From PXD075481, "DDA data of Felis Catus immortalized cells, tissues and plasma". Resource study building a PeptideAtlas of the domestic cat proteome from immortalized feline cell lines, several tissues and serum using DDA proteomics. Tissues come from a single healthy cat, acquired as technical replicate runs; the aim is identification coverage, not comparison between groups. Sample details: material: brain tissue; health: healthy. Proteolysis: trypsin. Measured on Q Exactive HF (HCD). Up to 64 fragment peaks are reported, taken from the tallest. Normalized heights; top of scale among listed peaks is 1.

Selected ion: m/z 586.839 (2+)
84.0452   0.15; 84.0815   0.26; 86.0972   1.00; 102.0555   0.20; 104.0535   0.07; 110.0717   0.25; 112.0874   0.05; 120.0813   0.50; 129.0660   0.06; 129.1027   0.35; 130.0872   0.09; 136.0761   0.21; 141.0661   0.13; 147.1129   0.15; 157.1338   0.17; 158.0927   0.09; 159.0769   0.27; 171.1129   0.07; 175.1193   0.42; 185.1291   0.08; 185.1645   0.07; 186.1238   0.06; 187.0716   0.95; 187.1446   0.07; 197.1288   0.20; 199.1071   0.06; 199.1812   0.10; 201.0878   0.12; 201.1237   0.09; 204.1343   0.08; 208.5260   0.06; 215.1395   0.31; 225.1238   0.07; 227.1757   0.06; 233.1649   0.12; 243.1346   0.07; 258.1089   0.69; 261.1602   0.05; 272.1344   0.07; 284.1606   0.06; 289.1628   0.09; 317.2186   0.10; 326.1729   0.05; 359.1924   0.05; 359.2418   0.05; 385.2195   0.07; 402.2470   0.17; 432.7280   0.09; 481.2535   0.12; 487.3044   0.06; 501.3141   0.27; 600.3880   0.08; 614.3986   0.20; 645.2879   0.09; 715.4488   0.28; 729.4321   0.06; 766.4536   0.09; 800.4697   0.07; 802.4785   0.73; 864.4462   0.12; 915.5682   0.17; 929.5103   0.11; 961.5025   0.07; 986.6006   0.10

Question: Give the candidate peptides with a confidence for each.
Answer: GEALSTLVLNR - 99%

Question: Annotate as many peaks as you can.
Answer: 86.0972 = immonium L/I, 187.0716 = b2, 802.4785 = y7, 258.1089 = b3, 175.1193 = y1, 215.1395 = internal TL, 715.4488 = y6, 501.3141 = y4, 159.0769 = a2, 102.0555 = immonium E, 197.1288 = internal TL-H2O, 614.3986 = y5, 402.2470 = y3, 157.1338 = internal AL-CO, 915.5682 = y8, 84.0452 = immonium E-H2O, 201.0878 = internal EA, 986.6006 = y9, 289.1628 = y2, 201.1237 = internal LS, 158.0927 = y1-NH3, 185.1291 = internal AL, 272.1344 = y2-NH3, 385.2195 = y3-NH3, 187.1446 = internal TL-CO, 112.0874 = immonium R-NH3

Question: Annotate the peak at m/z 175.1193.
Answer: The ion at m/z 175.1193 is y1, corresponding to the last residue (R), charge 1+.